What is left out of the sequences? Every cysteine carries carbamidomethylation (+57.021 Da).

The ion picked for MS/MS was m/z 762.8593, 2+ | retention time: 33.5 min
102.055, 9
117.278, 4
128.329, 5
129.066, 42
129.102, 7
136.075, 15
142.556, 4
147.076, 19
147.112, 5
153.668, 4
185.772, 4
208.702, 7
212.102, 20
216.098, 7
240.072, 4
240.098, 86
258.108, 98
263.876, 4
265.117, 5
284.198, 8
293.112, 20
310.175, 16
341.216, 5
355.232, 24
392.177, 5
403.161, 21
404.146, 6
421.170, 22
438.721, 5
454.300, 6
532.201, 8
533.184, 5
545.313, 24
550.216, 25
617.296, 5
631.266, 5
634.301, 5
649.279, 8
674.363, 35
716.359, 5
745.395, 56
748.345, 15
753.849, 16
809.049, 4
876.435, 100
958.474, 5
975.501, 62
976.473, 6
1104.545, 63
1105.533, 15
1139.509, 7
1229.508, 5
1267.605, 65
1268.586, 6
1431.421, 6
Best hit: [+42.0106]-SQYEVMAEQNRK
P(correct): 70%
Measured neutral mass: 1523.704 Da
Assignments: 147.112 y1+, 545.313 y4+, 674.363 y5+, 745.395 y6+, 876.435 y7+, 438.721 y7++, 975.501 y8+, 1104.545 y9+, 1267.605 y10+, 634.301 y10++, 258.108 b2+, 421.170 b3+, 550.216 b4+, 649.279 b5+, 129.102 y1-H2O+, 958.474 y8-NH3+, 240.098 b2-H2O+, 403.161 b3-H2O+, 404.146 b3-NH3+, 532.201 b4-H2O+, 533.184 b4-NH3+, 631.266 b5-H2O+, 102.055 a1+, 753.849 parent-H2O++, 265.117 int. YE-CO, 293.112 int. YE, 136.075 Y immonium

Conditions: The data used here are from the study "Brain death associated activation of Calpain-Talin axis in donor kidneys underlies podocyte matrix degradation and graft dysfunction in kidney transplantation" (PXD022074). The sample was sourced from Homo sapiens. Conditions of this sample: run type: fraction series; material: kidney cortex biopsy, pooled; fraction: gel slice 15. The peptides come from proteins digested with trypsin. Acquisition instrument: Q Exactive HF.